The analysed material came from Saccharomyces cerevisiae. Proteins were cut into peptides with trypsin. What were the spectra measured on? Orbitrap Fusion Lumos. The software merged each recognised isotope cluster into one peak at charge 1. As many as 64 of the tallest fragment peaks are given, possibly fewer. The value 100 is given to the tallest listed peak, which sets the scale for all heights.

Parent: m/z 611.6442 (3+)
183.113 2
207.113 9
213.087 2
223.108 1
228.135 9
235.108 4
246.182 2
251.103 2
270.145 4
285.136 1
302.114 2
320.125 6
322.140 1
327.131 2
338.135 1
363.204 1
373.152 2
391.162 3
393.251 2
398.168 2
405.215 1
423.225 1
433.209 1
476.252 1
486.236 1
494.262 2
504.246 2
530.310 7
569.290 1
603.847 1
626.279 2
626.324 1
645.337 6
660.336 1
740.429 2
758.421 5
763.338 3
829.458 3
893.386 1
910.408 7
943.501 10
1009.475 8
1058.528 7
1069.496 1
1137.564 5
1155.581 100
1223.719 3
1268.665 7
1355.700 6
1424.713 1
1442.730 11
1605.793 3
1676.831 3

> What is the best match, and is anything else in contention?
GVAYSSLPDNAIDHFVK (confident)

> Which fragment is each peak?
207.113 int AY-28, 213.087 int PD, 223.108 int YS-28, 228.135 b3, 235.108 int AY, 246.182 y2, 251.103 int YS, 285.136 int HF, 320.125 int YSS-18, 322.140 int AYS, 327.131 int PDN, 338.135 int YSS, 393.251 y3, 398.168 int PDNA, 530.310 y4, 569.290 y10-18^2, 626.279 int PDNAID, 626.324 y11-17^2, 645.337 y5, 660.336 b7-18, 758.421 y6, 829.458 y7, 943.501 y8, 1058.528 y9, 1137.564 y10-18, 1155.581 y10, 1268.665 y11, 1355.700 y12, 1424.713 y13-18, 1442.730 y13, 1605.793 y14, 1676.831 y15

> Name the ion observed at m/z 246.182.
m/z 246.182 is identified as y2, representing the last 2 residues (VK), charge 1+.